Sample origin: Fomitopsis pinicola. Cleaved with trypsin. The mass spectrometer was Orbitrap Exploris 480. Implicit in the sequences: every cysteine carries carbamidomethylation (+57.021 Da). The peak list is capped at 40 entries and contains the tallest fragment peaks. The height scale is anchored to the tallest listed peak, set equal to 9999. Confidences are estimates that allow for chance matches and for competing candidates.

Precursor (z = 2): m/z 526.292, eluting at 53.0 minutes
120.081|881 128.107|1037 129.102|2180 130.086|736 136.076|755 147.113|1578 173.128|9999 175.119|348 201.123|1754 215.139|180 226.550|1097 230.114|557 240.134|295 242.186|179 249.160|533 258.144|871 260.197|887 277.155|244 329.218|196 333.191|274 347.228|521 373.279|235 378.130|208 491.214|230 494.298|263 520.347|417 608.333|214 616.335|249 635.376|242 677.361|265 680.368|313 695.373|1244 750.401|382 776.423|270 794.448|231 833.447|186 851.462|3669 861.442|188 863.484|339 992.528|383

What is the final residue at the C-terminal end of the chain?
K (lysine).

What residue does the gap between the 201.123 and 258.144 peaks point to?
The match is glycine (G): gap 57.021, residue mass 57.021.

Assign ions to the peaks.
120.081 is imm. F, 129.102 is y(1)-H2O, 130.086 is y(1)-NH3, 147.113 is y(1), 173.128 is a(2), 201.123 is b(2), 240.134 is b(3)-H2O, 242.186 is y(2)-H2O, 258.144 is b(3), 260.197 is y(2), 329.218 is y(3)-H2O, 347.228 is y(3), 494.298 is y(4), 677.361 is y(6)-H2O, 695.373 is y(6), 776.423 is y(7)-H2O, 833.447 is y(8)-H2O, 851.462 is y(8)

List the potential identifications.
SIGVSNFSIK
Confidence: near certain
Other contenders: none

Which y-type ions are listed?
y1, y2, y3, y4, y6 and y8.

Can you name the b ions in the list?
b2 and b3.